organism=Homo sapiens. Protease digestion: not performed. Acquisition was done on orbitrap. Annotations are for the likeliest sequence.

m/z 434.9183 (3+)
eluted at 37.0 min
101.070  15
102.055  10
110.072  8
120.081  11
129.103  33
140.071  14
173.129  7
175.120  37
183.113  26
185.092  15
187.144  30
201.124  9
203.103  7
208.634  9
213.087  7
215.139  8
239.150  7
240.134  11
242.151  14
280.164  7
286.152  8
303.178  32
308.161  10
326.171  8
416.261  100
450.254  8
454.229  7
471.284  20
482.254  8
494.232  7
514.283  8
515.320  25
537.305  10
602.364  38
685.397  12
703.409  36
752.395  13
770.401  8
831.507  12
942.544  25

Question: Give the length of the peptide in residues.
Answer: A total of 11 residues.

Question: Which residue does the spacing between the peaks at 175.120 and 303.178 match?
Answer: That is a gap of 128.058, so it matches glutamine (Q) (residue mass 128.059).

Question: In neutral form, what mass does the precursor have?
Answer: In daltons, 1301.733, from (m/z − 1.00728) × 3.

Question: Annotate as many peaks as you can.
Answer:
175.120  y1
303.178  y2
416.261  y3
208.634  y3^2
602.364  y5
703.409  y6
831.507  y7
286.152  y2-NH3
685.397  y6-H2O
942.544  y8-NH3
471.284  y8-H2O^2
213.087  b2-H2O
326.171  b3-H2O
454.229  b4-H2O
770.401  b7-H2O
102.055  a1
203.103  a2
187.144  int TL-CO
215.139  int TL
242.151  int LQ
101.070  imm Q

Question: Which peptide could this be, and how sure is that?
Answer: ETLQKTSVLQR (confidence 0.99)

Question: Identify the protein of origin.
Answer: Probable ATP-dependent RNA helicase DHX34 (DHX34, Q14147), residues 1107 to 1117.

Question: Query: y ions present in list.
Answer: y1, y2, y3, y5, y6 and y7.

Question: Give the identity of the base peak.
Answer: The peak at m/z 416.261 is y3: the last 3 residues (LQR), charge 1+.

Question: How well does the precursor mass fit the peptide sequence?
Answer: Calculated m/z 434.9174 implies an error of +2.1 ppm.